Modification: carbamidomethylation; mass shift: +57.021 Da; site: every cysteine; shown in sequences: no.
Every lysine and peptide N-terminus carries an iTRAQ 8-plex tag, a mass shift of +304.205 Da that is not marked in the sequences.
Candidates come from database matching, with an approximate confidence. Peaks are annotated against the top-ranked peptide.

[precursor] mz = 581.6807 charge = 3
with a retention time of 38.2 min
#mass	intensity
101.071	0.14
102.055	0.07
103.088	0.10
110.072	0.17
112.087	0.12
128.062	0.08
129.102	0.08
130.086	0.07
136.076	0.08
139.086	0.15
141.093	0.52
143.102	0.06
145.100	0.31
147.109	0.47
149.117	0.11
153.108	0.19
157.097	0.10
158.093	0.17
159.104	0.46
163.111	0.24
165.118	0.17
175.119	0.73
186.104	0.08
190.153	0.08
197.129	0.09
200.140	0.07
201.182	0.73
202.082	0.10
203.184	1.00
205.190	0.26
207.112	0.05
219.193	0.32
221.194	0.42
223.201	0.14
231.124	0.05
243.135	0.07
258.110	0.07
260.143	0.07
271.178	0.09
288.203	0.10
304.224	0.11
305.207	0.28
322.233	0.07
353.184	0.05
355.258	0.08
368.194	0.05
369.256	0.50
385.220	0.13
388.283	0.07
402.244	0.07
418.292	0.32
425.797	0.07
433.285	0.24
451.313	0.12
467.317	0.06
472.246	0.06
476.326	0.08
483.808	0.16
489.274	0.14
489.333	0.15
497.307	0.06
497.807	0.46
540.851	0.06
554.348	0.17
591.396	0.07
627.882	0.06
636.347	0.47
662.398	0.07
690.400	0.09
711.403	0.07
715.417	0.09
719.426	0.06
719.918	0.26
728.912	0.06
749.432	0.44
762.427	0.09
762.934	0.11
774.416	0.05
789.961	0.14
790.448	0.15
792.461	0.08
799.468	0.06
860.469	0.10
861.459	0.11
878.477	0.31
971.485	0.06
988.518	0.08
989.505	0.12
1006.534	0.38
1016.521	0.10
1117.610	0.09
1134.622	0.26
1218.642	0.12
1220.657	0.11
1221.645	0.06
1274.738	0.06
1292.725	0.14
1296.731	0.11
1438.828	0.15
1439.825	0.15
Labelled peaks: 175.119 y1 | 369.256 b1++ | 636.347 y5 | 497.807 b3++ | 749.432 y6 | 1006.534 y8 | 878.477 y7 | 719.918 b7-NH3++ | 433.285 b2++ | 158.093 y1-NH3 | 554.348 b4++ | 1439.825 b7-NH3 isotope | 1438.828 b7-NH3 | 101.071 immonium Q | 489.274 y4 | 385.220 y3-NH3 | 989.505 y8-NH3 | 112.087 immonium R-NH3 | 861.459 y7-NH3 | 288.203 y2 | 860.469 y7-H2O | 271.178 y2-NH3 | 988.518 y8-H2O | 662.398 b6-H2O++ | 102.055 immonium E | 402.244 y3 | 719.426 b7-H2O++ | 627.882 b5++ | 472.246 y4-NH3
Interpretation: KQELFSNLR (99%)
Mods: only the fixed ones
Monoisotopic mass: 1742.0300 Da
Precursor error: -5.6 ppm
Intensity explained: 35%
Backbone bonds with an ion: 8 of 8
Measured neutral mass: 1742.020 Da

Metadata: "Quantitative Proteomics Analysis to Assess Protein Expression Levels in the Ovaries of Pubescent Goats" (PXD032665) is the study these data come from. Sample organism: Capra hircus. Experimental condition: strain: Anhui white goat; material: ovary; itraq mix: prepubertal and pubertal ovaries. Digestion: trypsin. Spectra were acquired on Q Exactive HF.